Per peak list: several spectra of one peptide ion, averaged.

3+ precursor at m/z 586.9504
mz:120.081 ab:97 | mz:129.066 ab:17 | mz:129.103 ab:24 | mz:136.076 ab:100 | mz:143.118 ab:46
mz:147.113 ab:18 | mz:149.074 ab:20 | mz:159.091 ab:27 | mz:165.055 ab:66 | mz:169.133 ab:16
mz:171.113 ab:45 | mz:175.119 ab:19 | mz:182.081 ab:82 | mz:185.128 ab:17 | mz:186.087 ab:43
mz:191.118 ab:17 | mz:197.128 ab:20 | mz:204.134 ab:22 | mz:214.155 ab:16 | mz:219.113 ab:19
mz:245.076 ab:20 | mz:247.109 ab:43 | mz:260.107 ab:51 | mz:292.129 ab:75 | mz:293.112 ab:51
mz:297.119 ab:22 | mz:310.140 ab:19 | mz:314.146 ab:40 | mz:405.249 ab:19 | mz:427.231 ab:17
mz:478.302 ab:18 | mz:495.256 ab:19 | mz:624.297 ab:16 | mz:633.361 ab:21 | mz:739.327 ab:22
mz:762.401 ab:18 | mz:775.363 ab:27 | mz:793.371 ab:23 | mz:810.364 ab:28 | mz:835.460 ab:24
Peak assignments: 120.081: imm. F; 136.076: imm. Y; 143.118: a2; 171.113: b2; 182.081: y1; 292.129: y2-H2O; 293.112: y2-NH3; 310.140: y2; 314.146: int GQQ; 427.231: int GQQI; 775.363: b8-H2O; 793.371: b8
Best candidate: VAFTGSTEVGQQIMQY
Probability: 90%
Formula: C77H119N19O26S; Monoisotopic mass: 1757.8294 Da; From protein: Aldehyde dehydrogenase B (aldB, P37685); Location: 242-257; Protein's organism: Escherichia coli

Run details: The sample was prepared from Escherichia coli. Fragmentation used: HCD.